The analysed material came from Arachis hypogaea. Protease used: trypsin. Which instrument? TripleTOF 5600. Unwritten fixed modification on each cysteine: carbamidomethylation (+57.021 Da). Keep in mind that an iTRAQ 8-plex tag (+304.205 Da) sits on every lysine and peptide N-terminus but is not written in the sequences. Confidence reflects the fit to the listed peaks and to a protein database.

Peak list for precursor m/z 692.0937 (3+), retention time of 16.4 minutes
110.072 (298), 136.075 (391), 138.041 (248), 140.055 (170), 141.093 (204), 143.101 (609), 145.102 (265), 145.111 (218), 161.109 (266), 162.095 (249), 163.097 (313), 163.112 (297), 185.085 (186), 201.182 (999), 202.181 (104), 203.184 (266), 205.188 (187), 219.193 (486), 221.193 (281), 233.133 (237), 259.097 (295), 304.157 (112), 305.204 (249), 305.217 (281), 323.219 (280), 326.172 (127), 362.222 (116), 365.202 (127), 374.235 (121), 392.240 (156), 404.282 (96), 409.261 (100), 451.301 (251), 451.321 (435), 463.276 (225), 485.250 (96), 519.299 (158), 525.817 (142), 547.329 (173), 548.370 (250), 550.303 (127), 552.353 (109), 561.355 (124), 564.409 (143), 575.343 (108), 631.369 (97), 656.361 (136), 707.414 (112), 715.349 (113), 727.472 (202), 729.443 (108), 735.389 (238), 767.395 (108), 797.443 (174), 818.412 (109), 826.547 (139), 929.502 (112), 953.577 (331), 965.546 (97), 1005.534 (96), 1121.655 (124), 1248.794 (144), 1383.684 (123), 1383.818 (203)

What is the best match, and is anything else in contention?
SKEPVVVYLK (firm, 98%)

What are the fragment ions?
136.08 is imm Y; 305.22 is cleaved tag; 392.24 is b1; 451.32 is y1; 525.82 is b4 2+; 561.36 is y7 2+; 564.41 is y2; 727.47 is y3; 826.55 is y4; 953.58 is b3; 1248.79 is b6